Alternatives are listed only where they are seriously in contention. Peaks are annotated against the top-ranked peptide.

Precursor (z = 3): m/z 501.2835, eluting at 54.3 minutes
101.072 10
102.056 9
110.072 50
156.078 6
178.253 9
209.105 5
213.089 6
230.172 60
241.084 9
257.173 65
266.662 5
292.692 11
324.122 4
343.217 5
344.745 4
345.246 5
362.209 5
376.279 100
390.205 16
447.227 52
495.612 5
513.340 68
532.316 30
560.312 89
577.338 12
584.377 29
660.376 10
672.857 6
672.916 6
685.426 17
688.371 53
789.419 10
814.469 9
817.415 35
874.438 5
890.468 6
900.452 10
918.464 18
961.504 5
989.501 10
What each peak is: 101.07: imm. Q, 102.06: imm. E, 110.07: imm. H, 209.11: int(AH), 230.17: cleaved tag, 257.17: y2(2+), 292.69: y3(2+), 343.22: y4(2+), 362.21: a1, 376.28: y1, 390.21: b1, 447.23: b2, 495.61: parent-17(3+), 513.34: y2, 532.32: a3, 560.31: b3, 584.38: y3, 660.38: a4, 685.43: y4, 688.37: b4, 789.42: a5, 814.47: y5, 817.42: b5, 890.47: a6, 900.45: b6-18, 918.46: b6, 961.50: a7, 989.50: b7
First choice: (+229.16)-C(+57.02)GLQETAHK(+229.16)
Est. probability: 0.99
Formula: C58[13C]8H110N16[15N]2O19S; Monoisotopic mass: 1500.8124 Da; Mass error: +10.8 ppm; Bonds covered: 8 of 8; Protein: FMN-binding domain protein (Dhaf_0738, B8FW16); Protein positions: 269-277; Protein's organism: Desulfitobacterium hafniense; Precursor neutral mass: 1500.829 Da

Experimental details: Species sampled: Desulfitobacterium hafniense DCB-2. Conditions of this sample: strain: DCB-2; material: cells; extract: OFF-Gel peptide fraction; fraction: 11. Enzyme used for proteolysis: trypsin. Fragmentation by HCD; spectra measured on Orbitrap Fusion Lumos.